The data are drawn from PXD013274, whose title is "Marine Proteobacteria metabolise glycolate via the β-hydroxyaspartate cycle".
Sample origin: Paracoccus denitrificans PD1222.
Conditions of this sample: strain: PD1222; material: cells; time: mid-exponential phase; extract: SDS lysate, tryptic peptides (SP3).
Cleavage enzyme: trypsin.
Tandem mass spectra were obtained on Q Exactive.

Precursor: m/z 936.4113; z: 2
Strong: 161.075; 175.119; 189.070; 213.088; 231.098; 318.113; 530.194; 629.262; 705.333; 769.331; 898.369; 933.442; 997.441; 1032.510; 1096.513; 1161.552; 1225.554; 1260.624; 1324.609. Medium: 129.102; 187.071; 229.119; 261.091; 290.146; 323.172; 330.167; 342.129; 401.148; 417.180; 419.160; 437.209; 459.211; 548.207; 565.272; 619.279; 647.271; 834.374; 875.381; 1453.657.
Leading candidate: GMETEVEVVEGM[+15.9949]QFDR (very strong)
Calculated monoisotopic mass: 1870.8077 Da | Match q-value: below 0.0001 | Order taken from the database: G1-M2, G11-M12
Marked peaks:
ion	m/z
a2	161.075
y1	175.119
int(EG)	187.071
b2	189.070
int(ET-H2O)	213.088
int(EV)	229.119
int(ET)	231.098
int(ME)	261.091
y2	290.146
b3	318.113
int(TEV)	330.167
b4-H2O	401.148
b4	419.160
y3	437.209
int(ETEV)	459.211
b5-H2O	530.194
b5	548.207
y4	565.272
a6	619.279
b6-H2O	629.262
b6	647.271
y6-CH4SO	705.333
y6	769.331
y7-CH4SO	834.374
b8	875.381
y7	898.369
y8-CH4SO	933.442
y8	997.441
y9-CH4SO	1032.510
y9	1096.513
y10-CH4SO	1161.552
y10	1225.554
y11-CH4SO	1260.624
y11	1324.609
y12	1453.657